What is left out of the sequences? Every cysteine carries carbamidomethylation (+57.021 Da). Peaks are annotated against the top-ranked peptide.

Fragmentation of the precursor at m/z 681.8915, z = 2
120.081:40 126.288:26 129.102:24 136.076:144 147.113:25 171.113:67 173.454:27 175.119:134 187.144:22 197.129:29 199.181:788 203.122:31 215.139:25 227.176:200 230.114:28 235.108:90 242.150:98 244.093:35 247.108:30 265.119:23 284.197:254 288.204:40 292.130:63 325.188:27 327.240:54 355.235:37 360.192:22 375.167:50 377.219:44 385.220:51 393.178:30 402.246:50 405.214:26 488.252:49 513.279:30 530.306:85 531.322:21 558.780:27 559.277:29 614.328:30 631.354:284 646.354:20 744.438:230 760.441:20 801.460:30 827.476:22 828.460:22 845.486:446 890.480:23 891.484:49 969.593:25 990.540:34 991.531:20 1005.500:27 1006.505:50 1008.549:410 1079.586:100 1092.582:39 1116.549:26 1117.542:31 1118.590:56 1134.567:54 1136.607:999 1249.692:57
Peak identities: 175.12 [y1 +R] | 288.20 [y2 +L] | 402.25 [y3 +N] | 530.31 [y4 +Q] | 631.35 [y5 +T] | 744.44 [y6 +L] | 845.49 [y7 +T] | 1008.55 [y8 +Y] | 1079.59 [y9 +A] | 1136.61 [y10 +G] | 1249.69 [y11 +I] | 227.18 [b2 +II] | 284.20 [b3 +G] | 355.24 [b4 +A] | 385.22 [y3-NH3] | 513.28 [y4-NH3] | 614.33 [y5-NH3] | 827.48 [y7-H2O] | 828.46 [y7-NH3] | 990.54 [y8-H2O] | 991.53 [y8-NH3] | 1118.59 [y10-H2O] | 199.18 [a2] | 327.24 [a4] | 171.11 [internal IG] | 187.14 [internal TL-CO] | 197.13 [internal TL-H2O] | 215.14 [internal TL] | 230.11 [internal TQ] | 235.11 [internal AY] | 242.15 [internal IGA] | 247.11 [internal YT-H2O] | 265.12 [internal YT] | 292.13 [internal GAY] | 393.18 [internal GAYT] | 405.21 [internal IGAY] | 136.08 [immonium Y]
Hits:
1. IIGAYTLTQNLR 99%
Modified residues: none | Calculated monoisotopic mass: 1361.7667 Da | Precursor error: +1.3 ppm | Share of listed intensity explained: 85% | Backbone bonds with an ion: 11 of 11 | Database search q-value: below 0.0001 | From protein: PH domain-containing protein (HMPREF0397_0053, D5RA18) | Residues: 209-220 | Neutral mass: 1361.768 Da | Order taken from the database: none

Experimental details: Organism(s): Fusobacterium nucleatum subsp. nucleatum ATCC 23726. Sample conditions: strain: ATCC 23726; material: cells; genome: NZ_CP028109.1. Protease used: trypsin. Instrument: Orbitrap Fusion; fragmentation: HCD.